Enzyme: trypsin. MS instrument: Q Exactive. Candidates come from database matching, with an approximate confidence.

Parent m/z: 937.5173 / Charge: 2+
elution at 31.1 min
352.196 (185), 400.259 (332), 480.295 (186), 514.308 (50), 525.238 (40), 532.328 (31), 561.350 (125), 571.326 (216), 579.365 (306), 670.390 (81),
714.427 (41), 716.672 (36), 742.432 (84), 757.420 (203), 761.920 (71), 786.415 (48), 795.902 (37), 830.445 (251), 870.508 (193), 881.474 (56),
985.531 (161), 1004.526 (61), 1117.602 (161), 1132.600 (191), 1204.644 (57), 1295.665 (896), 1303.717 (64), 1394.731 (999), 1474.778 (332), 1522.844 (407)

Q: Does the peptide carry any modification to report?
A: Negative.

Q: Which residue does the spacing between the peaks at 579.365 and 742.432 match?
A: A gap of 163.067 fits tyrosine (Y), residue mass 163.063.

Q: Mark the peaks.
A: 352.196 = b3; 400.259 = y4; 480.295 = b4; 514.308 = y5; 525.238 = int. VYFD; 561.350 = b5-H2O; 571.326 = y6; 579.365 = b5; 670.390 = y7; 714.427 = a6; 742.432 = b6; 757.420 = y8; 761.920 = y14^2; 786.415 = b14^2; 830.445 = y15^2; 870.508 = y9; 985.531 = y10; 1004.526 = b8; 1117.602 = b9; 1132.600 = y11; 1204.644 = b10; 1295.665 = y12; 1303.717 = b11; 1394.731 = y13; 1474.778 = b13; 1522.844 = y14

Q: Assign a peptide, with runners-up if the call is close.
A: ITHKVYFDISVGNPVGK
Reliability: 99%

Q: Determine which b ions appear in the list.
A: b3, b4, b5, b6, b8, b9, b10, b11, b13 and b14.

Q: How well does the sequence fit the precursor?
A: The theoretical value, m/z 937.5122, yields a relative error of +5.5 ppm.

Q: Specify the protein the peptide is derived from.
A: Photosynthetic NDH subunit of lumenal location 5, chloroplastic (PNSL5, Q9ASS6), residues 88 to 104.